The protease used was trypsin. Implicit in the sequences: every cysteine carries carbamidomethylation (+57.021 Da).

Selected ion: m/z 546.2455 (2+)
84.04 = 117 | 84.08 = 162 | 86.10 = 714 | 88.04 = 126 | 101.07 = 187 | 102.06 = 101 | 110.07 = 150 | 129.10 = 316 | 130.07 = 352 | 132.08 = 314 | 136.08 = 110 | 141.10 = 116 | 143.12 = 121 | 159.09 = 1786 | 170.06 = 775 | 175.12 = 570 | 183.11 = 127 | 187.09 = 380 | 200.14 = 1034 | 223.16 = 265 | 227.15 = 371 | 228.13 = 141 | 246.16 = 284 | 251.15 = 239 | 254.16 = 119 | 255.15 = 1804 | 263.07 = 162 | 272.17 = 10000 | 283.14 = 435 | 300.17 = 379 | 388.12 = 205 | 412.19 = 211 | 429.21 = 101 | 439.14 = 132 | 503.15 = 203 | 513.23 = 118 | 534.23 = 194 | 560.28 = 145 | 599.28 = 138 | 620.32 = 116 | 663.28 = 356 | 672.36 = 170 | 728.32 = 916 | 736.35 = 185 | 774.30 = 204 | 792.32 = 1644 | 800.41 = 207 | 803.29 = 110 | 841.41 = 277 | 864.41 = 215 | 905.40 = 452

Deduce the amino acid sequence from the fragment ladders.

The 2+ precursor at m/z 546.2455 corresponds to a neutral mass of 1090.476 Da.

y series read C-terminus first; origin at water plus a proton (19.018):
y1 175.12: +156.10 = R
y2 272.17: +97.05 = P
y4 534.23: +262.06 = a gap, perhaps D + M(+15.99)
y5 663.28: +129.05 = E
y6 792.32: +129.04 = E
y7 905.40: +113.08 = L/I
From the final y ion to the whole peptide (MH+): 186.08 = W

b series from the N-terminal end, starting value H+ (1.007):
b2 300.17: +299.16 = a gap, perhaps L/I + W
b3 429.21: +129.04 = E

Putting the steps together: WLEE<262.06>PR. This is not a full sequence. Read L as L or I.

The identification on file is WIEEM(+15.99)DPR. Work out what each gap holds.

262.06: M(+15.99)D, 262.062 by calculation
Total: 1090.475 Da calculated, 1090.476 Da from the precursor.

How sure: secure
Annotated peaks:
immonium E-H2O	84.04
immonium L/I	86.10
immonium D	88.04
immonium E	102.06
immonium W	159.09
y1	175.12
y2-H2O	254.16
y2-NH3	255.15
internal-M(+15.99)D	263.07
y2	272.17
b2	300.17
b3	429.21
y4	534.23
y5	663.28
y6-CH4SO	728.32
y6-H2O	774.30
y6	792.32
y7-CH4SO	841.41
y7	905.40